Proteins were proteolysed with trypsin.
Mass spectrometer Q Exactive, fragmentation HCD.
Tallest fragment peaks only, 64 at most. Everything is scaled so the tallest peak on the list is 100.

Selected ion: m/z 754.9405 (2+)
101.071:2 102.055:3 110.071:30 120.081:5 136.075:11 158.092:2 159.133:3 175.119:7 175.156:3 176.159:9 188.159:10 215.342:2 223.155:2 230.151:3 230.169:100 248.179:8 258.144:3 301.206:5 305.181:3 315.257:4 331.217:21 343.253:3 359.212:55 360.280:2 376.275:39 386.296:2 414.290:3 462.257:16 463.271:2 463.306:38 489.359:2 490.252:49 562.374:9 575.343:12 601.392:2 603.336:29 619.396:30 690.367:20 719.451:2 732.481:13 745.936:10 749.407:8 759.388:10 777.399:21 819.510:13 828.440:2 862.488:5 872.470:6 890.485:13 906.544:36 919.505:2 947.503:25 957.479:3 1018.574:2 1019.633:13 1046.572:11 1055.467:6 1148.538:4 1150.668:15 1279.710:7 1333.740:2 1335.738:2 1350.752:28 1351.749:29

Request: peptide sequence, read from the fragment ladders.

The precursor ion (m/z 754.9405, charge 2+) has a neutral mass of 1507.866 Da.

Starting from water plus a proton (19.018), the y series reads from the C-terminus:
y1 376.275: +357.257 = K(+229.16)
y2 463.306: +87.031 = S
y3 562.374: +99.068 = V
y4 619.396: +57.022 = G
y5 732.481: +113.085 = L/I
y6 819.510: +87.029 = S
y7 906.544: +87.034 = S
y8 1019.633: +113.089 = L/I
y9 1150.668: +131.035 = M
Interval from the last y ion to the full peptide (MH+): 358.21 = E with the terminal +229.16

We read the b series from the N-terminus, starting from a proton (1.007):
b1 359.212: +358.205 = E with the terminal +229.16
b2 490.252: +131.040 = M
b3 603.336: +113.084 = L/I
b4 690.367: +87.031 = S
b5 777.399: +87.032 = S
b6 890.485: +113.086 = L/I
b7 947.503: +57.018 = G
b8 1046.572: +99.069 = V
From the final b ion to the full peptide (MH+, water subtracted): 444.29 = a gap that fits K(+229.16) + S (order open)

[+229.1629]-EMISSLGVSK[+229.1629] matches; calculated mass 1507.869 Da. The steps do not tell L from I, so the letters chosen there are not shown by the ladders.

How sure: 0.99
Assigned peaks:
- 376.275: y1
- 463.306: y2
- 562.374: y3
- 619.396: y4
- 732.481: y5
- 819.510: y6
- 906.544: y7
- 1019.633: y8
- 1150.668: y9
- 359.212: b1
- 490.252: b2
- 603.336: b3
- 690.367: b4
- 777.399: b5
- 890.485: b6
- 947.503: b7
- 1046.572: b8
- 601.392: y4-H2O
- 759.388: b5-H2O
- 872.470: b6-H2O
- 331.217: a1
- 462.257: a2
- 575.343: a3
- 749.407: a5
- 862.488: a6
- 919.505: a7
- 1018.574: a8
- 745.936: p-H2O 2+
- 258.144: int. SLG
- 102.055: imm(E)
- 230.169: cleaved tag